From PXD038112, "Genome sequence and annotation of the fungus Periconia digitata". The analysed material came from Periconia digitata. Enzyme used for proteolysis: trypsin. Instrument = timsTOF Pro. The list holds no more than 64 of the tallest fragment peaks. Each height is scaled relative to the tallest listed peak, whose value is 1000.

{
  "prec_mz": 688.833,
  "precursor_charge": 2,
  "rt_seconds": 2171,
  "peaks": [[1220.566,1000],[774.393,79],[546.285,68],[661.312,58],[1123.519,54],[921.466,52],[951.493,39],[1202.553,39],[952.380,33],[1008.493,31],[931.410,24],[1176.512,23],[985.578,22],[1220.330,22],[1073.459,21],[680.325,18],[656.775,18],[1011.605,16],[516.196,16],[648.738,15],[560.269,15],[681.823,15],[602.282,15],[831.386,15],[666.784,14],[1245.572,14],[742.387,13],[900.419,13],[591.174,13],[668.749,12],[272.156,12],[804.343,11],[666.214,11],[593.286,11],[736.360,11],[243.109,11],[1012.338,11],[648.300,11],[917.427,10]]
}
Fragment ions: 546.285 = y_4, 661.312 = y_5 +D, 774.393 = y_6 +L, 921.466 = y_7 +F, 1008.493 = y_8 +S, 1123.519 = y_9 +D, 1220.566 = y_10 +P, 831.386 = b_8, 1202.553 = b_11 +ELE, 602.282 = y_10-NH3^2, 680.325 = precursor-NH3^2, 560.269 = int PDSFL
Peptide matches:
- GVPDSFLDELER | 99%
Modifications: none | Elemental formula: C60H93N15O22 | Monoisotopic mass: 1375.6620 Da | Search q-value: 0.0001 | Species: Periconia digitata | Observed mass: 1375.651 Da | Residues the ladder does not order: G1-V2, E9-E11